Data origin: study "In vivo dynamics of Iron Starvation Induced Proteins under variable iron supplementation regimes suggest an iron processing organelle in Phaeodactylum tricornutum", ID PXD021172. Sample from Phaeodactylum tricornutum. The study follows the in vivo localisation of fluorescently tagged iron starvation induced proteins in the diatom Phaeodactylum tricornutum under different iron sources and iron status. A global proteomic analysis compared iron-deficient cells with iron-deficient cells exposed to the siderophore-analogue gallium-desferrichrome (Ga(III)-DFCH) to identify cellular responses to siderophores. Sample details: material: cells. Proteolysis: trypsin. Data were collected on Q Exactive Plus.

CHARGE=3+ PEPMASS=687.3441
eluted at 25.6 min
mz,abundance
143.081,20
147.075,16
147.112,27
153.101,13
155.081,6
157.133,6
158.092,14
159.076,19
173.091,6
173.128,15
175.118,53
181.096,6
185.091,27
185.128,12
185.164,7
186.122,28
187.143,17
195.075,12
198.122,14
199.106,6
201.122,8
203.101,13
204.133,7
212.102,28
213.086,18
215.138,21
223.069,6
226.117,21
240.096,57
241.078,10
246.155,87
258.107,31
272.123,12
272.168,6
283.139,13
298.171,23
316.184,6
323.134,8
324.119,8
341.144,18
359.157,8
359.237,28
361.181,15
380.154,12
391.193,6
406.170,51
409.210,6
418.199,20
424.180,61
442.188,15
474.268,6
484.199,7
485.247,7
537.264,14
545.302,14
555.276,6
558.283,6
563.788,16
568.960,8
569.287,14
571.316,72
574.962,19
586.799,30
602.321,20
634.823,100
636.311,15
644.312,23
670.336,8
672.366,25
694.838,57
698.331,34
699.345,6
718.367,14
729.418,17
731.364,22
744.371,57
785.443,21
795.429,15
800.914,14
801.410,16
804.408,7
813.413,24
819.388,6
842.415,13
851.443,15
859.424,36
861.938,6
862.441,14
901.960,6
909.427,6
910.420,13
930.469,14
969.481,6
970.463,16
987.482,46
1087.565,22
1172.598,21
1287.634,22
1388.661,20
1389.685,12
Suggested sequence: EQTTIVTDGKQQE(cam)AIDAR - moderate
Interpreted peaks:
158.092 → y1-NH3
175.118 → y1
181.096 → y3 2+
240.096 → b2-H2O
241.078 → b2-NH3
246.155 → y2
258.107 → b2
316.184 → internal TTI
341.144 → b3-H2O
359.157 → b3
361.181 → y3
442.188 → b4-H2O
474.268 → y4
545.302 → y5
555.276 → b5-H2O
586.799 → y10 2+
644.312 → y11 2+
694.838 → y12 2+
731.364 → y6
744.371 → y13 2+
800.914 → y14 2+
801.410 → y14 2+ 13C
851.443 → y15 2+
859.424 → y7
901.960 → y16 2+
970.463 → y8-NH3
987.482 → y8
1172.598 → y10
1287.634 → y11
1388.661 → y12